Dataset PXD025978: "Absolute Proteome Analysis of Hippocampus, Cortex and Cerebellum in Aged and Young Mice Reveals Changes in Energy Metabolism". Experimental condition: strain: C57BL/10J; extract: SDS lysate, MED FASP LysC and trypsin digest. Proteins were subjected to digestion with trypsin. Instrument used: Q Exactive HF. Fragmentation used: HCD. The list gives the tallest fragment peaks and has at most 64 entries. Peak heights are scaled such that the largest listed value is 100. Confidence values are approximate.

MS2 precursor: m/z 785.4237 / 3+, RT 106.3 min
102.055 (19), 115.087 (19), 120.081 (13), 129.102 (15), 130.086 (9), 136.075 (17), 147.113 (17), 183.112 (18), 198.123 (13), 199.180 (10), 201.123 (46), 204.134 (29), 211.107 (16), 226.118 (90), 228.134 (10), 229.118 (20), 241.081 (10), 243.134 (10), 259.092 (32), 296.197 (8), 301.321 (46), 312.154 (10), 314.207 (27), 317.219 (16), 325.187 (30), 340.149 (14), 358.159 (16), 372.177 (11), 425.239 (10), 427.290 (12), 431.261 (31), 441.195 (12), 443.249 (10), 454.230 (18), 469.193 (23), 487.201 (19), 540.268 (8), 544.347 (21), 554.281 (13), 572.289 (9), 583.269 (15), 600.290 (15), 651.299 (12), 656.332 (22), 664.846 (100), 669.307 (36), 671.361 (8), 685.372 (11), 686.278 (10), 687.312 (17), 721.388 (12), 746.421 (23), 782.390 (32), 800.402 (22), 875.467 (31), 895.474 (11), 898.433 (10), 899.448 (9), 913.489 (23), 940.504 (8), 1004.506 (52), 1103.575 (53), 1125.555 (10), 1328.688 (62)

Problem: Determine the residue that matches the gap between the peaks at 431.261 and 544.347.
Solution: The residue matching the gap of 113.086 is leucine or isoleucine (L/I), residue mass 113.084.

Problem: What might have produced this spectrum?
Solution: EVEEISLLLPQVEECVLNLGK
Confidence: 0.99

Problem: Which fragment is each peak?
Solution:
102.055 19 a(1)
115.087 19 unknown
120.081 13 unknown
129.102 15 y(1)-18
130.086 9 y(1)-17
136.075 17 unknown
147.113 17 y(1)
183.112 18 unknown
198.123 13 int PQ-28
199.180 10 unknown
201.123 46 a(2)
204.134 29 y(2)
211.107 16 b(2)-18
226.118 90 int PQ
228.134 10 int QV
229.118 20 b(2)
241.081 10 int EE-18
243.134 10 int EI
259.092 32 int EE
296.197 8 int ISL-18
301.321 46 unknown
312.154 10 unknown
314.207 27 int ISL
317.219 16 y(3)
325.187 30 int PQV
340.149 14 b(3)-18
358.159 16 b(3)
372.177 11 int EEI
425.239 10 unknown
427.290 12 int ISLL
431.261 31 y(4)
441.195 12 unknown
443.249 10 int EISL
454.230 18 int PQVE
469.193 23 b(4)-18
487.201 19 b(4)
540.268 8 unknown
544.347 21 y(5)
554.281 13 unknown
572.289 9 a(5)
583.269 15 int PQVEE
600.290 15 b(5)
651.299 12 unknown
656.332 22 y(12)-17^2+
664.846 100 y(12)^2+
669.307 36 b(6)-18
671.361 8 unknown
685.372 11 unknown
686.278 10 int PQVEEC
687.312 17 b(6)
721.388 12 y(13)^2+
746.421 23 y(7)
782.390 32 b(7)-18
800.402 22 b(7)
875.467 31 y(8)
895.474 11 b(8)-18
898.433 10 unknown
899.448 9 unknown
913.489 23 b(8)
940.504 8 unknown
1004.506 52 y(9)
1103.575 53 y(10)
1125.555 10 unknown
1328.688 62 y(12)